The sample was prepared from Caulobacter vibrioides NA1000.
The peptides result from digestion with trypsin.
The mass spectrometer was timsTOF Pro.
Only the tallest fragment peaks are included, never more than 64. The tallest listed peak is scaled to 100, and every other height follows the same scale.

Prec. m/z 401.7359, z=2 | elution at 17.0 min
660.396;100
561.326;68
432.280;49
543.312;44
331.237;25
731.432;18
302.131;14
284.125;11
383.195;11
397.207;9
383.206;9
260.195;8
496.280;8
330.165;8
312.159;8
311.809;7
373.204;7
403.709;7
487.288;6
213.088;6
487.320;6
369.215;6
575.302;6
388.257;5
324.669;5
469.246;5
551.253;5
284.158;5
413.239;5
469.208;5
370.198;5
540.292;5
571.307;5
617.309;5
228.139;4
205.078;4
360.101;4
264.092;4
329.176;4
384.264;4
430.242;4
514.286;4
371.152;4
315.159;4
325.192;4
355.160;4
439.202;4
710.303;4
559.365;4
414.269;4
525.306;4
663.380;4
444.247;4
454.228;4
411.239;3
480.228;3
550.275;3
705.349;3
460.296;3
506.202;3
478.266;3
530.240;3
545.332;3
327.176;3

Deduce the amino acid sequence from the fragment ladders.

The 2+ precursor at m/z 401.7359 corresponds to a neutral mass of 801.457 Da.

y ladder (C-terminus first), start = water + proton (19.018):
y2 260.195: +241.177 = a gap (could be K + L/I, in either order)
y3 331.237: +71.042 = A
y4 432.280: +101.043 = T
y5 561.326: +129.046 = E
y6 660.396: +99.070 = V
y7 731.432: +71.036 = A
Last y -> MH+ (whole peptide): 71.03 = A

Together the steps give AAVETA<241.177>, with each open stretch written as its mass.

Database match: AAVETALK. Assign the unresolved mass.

241.177 Da is LK, whose residues add up to 241.179.
Whole peptide: calculated 801.460 Da, measured 801.457.

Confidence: very high, 99%
Peak labels: 260.195 is y2; 312.159 is internal-VET-H2O; 330.165 is internal-VET; 331.237 is y3; 414.269 is y4-H2O; 432.280 is y4; 454.228 is b5-H2O; 543.312 is y5-H2O; 561.326 is y5; 660.396 is y6; 731.432 is y7